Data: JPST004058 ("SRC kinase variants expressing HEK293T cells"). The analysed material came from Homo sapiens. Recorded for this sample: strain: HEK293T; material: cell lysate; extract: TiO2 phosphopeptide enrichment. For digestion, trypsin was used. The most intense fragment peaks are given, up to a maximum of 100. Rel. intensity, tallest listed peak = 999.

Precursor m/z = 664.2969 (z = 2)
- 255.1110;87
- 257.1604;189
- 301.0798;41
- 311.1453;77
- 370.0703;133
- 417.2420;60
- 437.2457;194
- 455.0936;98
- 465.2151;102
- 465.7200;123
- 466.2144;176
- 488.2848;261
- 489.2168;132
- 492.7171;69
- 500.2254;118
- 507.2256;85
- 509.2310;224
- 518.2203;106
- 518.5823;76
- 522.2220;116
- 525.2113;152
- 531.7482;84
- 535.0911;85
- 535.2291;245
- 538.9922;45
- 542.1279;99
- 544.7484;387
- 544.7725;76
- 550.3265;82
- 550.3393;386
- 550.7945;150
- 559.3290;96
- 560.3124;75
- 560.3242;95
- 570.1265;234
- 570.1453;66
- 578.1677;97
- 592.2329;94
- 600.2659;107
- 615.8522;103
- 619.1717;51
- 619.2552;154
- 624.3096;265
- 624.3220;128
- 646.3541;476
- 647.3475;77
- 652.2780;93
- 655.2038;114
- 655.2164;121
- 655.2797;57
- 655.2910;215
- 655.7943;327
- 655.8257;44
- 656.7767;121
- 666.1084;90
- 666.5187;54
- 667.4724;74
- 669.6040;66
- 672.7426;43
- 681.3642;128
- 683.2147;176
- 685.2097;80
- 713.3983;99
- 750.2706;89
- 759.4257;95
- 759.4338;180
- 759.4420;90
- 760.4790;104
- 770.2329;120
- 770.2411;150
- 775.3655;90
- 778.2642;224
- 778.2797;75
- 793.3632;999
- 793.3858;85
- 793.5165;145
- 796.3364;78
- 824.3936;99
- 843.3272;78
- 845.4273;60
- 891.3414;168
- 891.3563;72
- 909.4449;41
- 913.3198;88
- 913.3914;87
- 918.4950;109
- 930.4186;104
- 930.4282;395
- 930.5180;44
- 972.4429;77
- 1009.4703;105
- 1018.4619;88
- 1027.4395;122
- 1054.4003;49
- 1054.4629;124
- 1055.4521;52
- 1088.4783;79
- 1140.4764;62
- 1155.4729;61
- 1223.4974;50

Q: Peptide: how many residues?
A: Residue count: 10.

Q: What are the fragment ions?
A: {"437.2457": "y3", "550.3393": "y4", "793.3632": "y5", "930.4186": "y6", "465.7200": "y6^2+", "509.2310": "y7^2+", "1088.4783": "y8", "544.7484": "y8^2+", "535.2291": "b5", "778.2642": "b6", "891.3414": "b7", "1054.4003": "b8", "257.1604": "y2-NH3", "913.3914": "y6-NH3", "500.2254": "y7-H2O^2+", "600.2659": "y9-NH3^2+", "655.2910": "precursor-H2O^2+", "655.7943": "precursor-NH3^2+", "619.2552": "int(Y[+79.9663]LYV)"}

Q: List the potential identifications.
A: [-17.0265]-QQASHY[+79.9663]LYVR
How sure: 0.99
Close rivals: -

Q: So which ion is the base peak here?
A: Assignment for m/z 793.3632: y5, i.e. the last 5 residues (YLYVR), charge 1+.

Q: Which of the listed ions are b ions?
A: b5, b6, b7 and b8.

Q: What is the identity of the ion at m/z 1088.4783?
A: m/z 1088.4783 is due to y8, that is, the last 8 residues (ASHYLYVR), charge 1+.